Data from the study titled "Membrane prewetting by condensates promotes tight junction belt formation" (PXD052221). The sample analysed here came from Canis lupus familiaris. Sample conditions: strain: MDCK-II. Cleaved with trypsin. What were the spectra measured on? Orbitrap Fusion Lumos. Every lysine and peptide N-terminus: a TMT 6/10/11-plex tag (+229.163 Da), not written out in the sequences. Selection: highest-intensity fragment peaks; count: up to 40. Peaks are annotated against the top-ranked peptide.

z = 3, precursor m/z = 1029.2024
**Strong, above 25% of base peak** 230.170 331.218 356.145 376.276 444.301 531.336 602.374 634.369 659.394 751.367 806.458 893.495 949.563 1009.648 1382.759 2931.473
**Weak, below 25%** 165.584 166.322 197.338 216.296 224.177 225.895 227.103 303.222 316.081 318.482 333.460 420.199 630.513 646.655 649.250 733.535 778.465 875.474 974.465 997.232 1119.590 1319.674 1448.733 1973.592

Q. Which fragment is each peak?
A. y_1 at 376.276; y_2 at 733.535; y_4 at 1009.648; y_6^2 at 634.369; y_7 at 1382.759; b_1 at 331.218; b_2 at 444.301; b_3 at 531.336; b_4 at 602.374; b_5 at 659.394; b_6 at 806.458; b_7 at 893.495; b_9 at 1119.590; b_11 at 1319.674; a_1 at 303.222; a_6 at 778.465; int PE at 227.103; int PEE at 356.145; intact tag at 230.170

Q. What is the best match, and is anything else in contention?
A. TLSAGFSPEEAQQQDEEFEKK
Probability correct: 0.99

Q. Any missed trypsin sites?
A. 1 in total, after K20.

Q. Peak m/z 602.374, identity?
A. That's b_4 at m/z 602.374, in other words the first 4 residues (TLSA), charge 1+.